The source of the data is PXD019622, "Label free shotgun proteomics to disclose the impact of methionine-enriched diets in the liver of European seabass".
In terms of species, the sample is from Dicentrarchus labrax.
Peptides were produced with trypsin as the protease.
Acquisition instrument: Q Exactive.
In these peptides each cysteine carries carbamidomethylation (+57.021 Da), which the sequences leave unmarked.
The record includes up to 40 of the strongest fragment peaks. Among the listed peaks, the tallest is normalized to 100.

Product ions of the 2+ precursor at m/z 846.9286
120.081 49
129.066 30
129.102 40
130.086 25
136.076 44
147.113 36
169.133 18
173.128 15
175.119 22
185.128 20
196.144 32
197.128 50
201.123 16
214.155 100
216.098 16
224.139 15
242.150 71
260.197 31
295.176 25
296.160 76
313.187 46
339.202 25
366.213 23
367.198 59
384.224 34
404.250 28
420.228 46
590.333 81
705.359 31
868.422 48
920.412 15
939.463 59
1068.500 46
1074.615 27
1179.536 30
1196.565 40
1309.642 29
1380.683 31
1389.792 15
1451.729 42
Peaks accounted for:
| m/z | ion |
|---|---|
| 147.113 | y(1) |
| 260.197 | y(2) |
| 420.228 | y(3) |
| 590.333 | y(5) |
| 705.359 | y(6) |
| 868.422 | y(7) |
| 939.463 | y(8) |
| 1068.500 | y(9) |
| 1196.565 | y(10) |
| 1309.642 | y(11) |
| 1380.683 | y(12) |
| 1451.729 | y(13) |
| 242.150 | b(2) |
| 313.187 | b(3) |
| 384.224 | b(4) |
| 129.102 | y(1)-H2O |
| 130.086 | y(1)-NH3 |
| 1179.536 | y(10)-NH3 |
| 224.139 | b(2)-H2O |
| 295.176 | b(3)-H2O |
| 296.160 | b(3)-NH3 |
| 366.213 | b(4)-H2O |
| 367.198 | b(4)-NH3 |
| 214.155 | a(2) |
| 185.128 | IA internal |
| 136.076 | immonium Y |
Potential peptides:
- QIAALQEAYDGLCIK - 90%
PTMs: only the fixed ones
Chemical formula: C74H121N19O24S
Calculated mass: 1691.8553 Da
Error: -7.4 ppm
Backbone bonds with an ion: 12 of 14
Source protein: Ubiquitin-like modifier-activating enzyme ATG7 (atg7, A0A8C4ECT0)
Protein positions: 211-225
Residues the ladder does not order: Q1-I2, G11-L12